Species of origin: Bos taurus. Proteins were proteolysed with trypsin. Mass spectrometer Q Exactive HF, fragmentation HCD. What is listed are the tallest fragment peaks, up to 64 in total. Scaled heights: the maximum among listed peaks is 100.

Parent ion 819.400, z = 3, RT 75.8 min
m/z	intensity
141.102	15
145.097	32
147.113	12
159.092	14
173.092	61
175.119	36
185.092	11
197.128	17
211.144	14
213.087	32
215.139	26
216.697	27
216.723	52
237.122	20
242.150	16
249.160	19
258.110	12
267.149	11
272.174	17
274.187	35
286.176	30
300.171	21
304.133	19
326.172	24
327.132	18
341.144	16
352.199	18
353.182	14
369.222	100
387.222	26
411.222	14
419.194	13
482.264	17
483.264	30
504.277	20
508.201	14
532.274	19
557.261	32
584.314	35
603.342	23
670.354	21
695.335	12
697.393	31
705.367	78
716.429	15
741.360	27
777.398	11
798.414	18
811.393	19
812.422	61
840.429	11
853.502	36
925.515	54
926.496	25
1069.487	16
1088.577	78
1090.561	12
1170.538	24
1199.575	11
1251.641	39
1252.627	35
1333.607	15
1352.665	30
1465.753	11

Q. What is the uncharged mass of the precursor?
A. M = (m/z − 1.00728) × 3 = 2455.178 Da.

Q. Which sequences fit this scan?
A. IWEQIQPDLYTNDVC[+57.0215]VATYK
How sure: 99%
Runners-up: none found

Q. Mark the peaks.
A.
* 147.11 = y1+
* 411.22 = y3+
* 482.26 = y4+
* 741.36 = y6+
* 840.43 = y7+
* 1069.49 = y9+
* 1170.54 = y10+
* 1333.61 = y11+
* 300.17 = b2+
* 670.35 = b5+
* 798.41 = b6+
* 272.17 = a2+
* 159.09 = immonium W
Probable second peptide in the scan: TALTYYLDITNPPR, charge 2, m/z 819.43; its peaks: b2+ 173.09, y1+ 175.12, b3+ 286.18, y3+ 369.22, b4+ 387.22, y4+ 483.26, y5+ 584.31, y7+ 812.42, y8+ 925.52, y9+ 1088.58, y10+ 1251.64